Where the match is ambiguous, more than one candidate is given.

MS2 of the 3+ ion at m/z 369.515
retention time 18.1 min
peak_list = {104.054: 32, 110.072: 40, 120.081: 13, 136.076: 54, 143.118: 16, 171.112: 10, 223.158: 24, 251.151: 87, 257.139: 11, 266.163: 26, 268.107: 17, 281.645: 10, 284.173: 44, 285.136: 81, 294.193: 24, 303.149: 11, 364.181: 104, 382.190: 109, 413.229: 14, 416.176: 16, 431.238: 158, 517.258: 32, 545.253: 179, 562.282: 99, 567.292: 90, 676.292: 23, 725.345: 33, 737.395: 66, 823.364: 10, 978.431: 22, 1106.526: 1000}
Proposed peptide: HLMYMFHK
Chance of being right: 0.99
Close rivals: none
Calculated mass: 1105.5201 Da; Share of listed intensity explained: 90%; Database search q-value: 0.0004; From protein: Dynein light chain (Tb10.70.2520, Q38BD2); Residues: 94-101; Neutral mass: 1105.523 Da
Explained peaks:
1106.526 → p+
545.253 → b4+
431.238 → y3+
382.190 → b3+
364.181 → b3-H2O+
562.282 → y4+
251.151 → b2+
285.136 → internal FH
136.076 → imm Y
284.173 → y2+
110.072 → imm H
725.345 → y5+
517.258 → a4+
104.054 → imm M
266.163 → y2-H2O+
223.158 → a2+
676.292 → b5+
416.176 → internal MFH
413.229 → y3-H2O+
120.081 → imm F
257.139 → internal FH-CO
823.364 → b6+
281.645 → y4++

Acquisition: The material is from Trypanosoma brucei. Experimental condition: genotype: PIH1D1 RNAi knockdown. Proteins were cut into peptides with trypsin. The instrument in this experiment was TripleTOF 5600.